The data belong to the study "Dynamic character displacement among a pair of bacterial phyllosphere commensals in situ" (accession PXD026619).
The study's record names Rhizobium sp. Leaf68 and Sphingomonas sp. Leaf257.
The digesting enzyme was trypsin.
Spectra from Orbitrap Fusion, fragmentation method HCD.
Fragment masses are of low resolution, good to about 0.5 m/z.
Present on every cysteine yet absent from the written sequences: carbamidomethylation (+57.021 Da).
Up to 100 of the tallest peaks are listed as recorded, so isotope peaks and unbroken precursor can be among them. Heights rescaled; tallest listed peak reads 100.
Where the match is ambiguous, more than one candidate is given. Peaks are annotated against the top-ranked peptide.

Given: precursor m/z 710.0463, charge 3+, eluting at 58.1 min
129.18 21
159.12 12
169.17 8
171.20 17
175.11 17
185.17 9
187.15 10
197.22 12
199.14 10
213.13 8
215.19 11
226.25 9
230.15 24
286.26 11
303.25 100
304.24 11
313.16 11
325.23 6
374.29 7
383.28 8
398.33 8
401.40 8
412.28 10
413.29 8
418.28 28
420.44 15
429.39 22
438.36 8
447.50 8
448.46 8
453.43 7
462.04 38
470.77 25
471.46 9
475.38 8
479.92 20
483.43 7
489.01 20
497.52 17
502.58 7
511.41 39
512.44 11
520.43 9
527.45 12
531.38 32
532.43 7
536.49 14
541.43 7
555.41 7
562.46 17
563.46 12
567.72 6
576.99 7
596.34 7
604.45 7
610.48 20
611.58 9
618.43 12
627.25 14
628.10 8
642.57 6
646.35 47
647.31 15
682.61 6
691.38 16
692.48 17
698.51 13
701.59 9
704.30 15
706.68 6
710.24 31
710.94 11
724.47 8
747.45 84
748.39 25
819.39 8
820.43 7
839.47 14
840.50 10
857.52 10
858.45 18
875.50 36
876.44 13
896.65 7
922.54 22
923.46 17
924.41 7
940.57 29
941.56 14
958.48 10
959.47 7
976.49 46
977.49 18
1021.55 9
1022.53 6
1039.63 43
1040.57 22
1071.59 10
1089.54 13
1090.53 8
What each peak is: y1 at 175.11, b2 at 226.25, y2-NH3 at 286.26, y2 at 303.25, y6^2 at 374.29, b4 at 398.33, y3 at 418.28, b8^2 at 420.44, y7^2 at 438.36, b9-H2O^2 at 462.04, b9^2 at 470.77, a5 at 483.43, b5 at 511.41, b5 iso1 at 512.44, b10^2 at 520.43, y4 at 531.38, y4 iso1 at 532.43, b11^2 at 576.99, b6 at 610.48, b6 iso1 at 611.58, b12-H2O^2 at 618.43, y5 at 646.35, y5 iso1 at 647.31, b13-H2O^2 at 682.61, b13^2 at 691.38, p-H2O^3 at 704.30, b7 at 724.47, y6 at 747.45, y6 iso1 at 748.39, b8 at 839.47, b8 iso1 at 840.50, y7-NH3 at 858.45, y7 at 875.50, y7 iso1 at 876.44, b9-H2O at 922.54, b9 at 940.57, b9 iso1 at 941.56, y8-H2O at 958.48, y8 at 976.49, y8 iso1 at 977.49, b10 at 1039.63, b10 iso1 at 1040.57, y9 at 1089.54, y9 iso1 at 1090.53
Possible peptides: {"KPTAIVNDTVLTQTDIDQR": "99%"}
PTMs: none | Theoretical neutral mass: 2127.1172 Da | Mass error: -0.0 ppm | Intensity explained: 60%